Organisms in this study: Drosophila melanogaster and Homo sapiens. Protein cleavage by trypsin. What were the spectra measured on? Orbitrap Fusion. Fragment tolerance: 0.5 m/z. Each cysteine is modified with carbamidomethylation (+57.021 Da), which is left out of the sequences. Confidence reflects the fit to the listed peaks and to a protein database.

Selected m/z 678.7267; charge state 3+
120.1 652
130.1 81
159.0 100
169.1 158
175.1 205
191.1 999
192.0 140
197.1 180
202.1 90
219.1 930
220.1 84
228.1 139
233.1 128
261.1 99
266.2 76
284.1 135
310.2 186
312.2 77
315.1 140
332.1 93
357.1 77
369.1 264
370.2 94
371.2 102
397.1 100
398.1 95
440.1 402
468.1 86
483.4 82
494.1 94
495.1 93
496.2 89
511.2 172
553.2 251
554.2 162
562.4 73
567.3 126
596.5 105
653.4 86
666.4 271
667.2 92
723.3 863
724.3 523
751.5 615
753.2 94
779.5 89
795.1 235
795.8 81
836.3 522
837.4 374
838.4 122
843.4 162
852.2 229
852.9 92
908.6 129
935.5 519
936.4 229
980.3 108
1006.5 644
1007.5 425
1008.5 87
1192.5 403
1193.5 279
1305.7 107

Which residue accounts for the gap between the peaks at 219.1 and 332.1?
Delta = 113.0; match: leucine or isoleucine (L/I) (residue mass 113.1).

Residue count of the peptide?
Residue count: 19.

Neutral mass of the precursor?
Computed: 2033.158 Da. Method: (m/z − 1.00728) × 3.

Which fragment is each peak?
{"a2": 191.1, "b2": 219.1, "y7": 723.3, "Imm-F": 120.1, "y10": 1006.5, "y14++": 751.5, "y7 isotope": 724.3, "y8": 836.3, "y9": 935.5, "y10 isotope": 1007.5, "y11": 1192.5, "y4": 440.1, "y11 isotope": 1193.5, "y6": 666.4, "y3": 369.1, "y5": 553.2, "y15++": 795.1, "y16++": 852.2, "y9 isotope": 936.4, "y1": 175.1, "y17++": 908.6, "y12": 1305.7, "Imm-W": 159.0, "y3 isotope": 370.2, "b3": 332.1, "y6 isotope": 667.2, "y9++": 468.1, "y12++": 653.4, "y2": 312.2, "y16-H2O+++": 562.4}

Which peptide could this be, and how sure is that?
AFINSPVLWAVLGLIAGHR - 99%

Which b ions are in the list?
b2 and b3.

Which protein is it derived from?
Integrator complex subunit 5 (omd, Q9VFS6, Drosophila melanogaster), residues 810 to 828.

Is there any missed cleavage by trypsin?
Missed cleavages: none.

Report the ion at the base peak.
The peak at m/z 191.1 is the ion a2, which here means the first 2 residues (AF), charge 1+, minus CO.